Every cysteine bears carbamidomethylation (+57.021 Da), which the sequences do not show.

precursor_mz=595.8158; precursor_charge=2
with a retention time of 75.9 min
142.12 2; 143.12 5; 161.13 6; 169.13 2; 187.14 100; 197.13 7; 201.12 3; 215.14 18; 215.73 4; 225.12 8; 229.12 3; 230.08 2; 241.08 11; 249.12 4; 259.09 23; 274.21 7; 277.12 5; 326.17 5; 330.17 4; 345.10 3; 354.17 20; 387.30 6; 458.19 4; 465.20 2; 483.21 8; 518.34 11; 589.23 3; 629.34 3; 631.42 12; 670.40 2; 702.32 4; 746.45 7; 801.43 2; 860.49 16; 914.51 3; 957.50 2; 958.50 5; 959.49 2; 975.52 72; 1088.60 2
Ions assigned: 249.12: a2; 277.12: b2; 670.40: y6; 801.43: y7; 914.51: y8
Rank 1: FELMTALHTK (confidence 0.50) / something else (confidence 0.50)

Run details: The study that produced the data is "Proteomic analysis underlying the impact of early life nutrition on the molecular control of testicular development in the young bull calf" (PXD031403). The sample derives from Bos taurus. Conditions of this sample: material: testes parenchyma. Enzyme: trypsin. For these measurements the instrument was Q Exactive and fragmentation was done by HCD.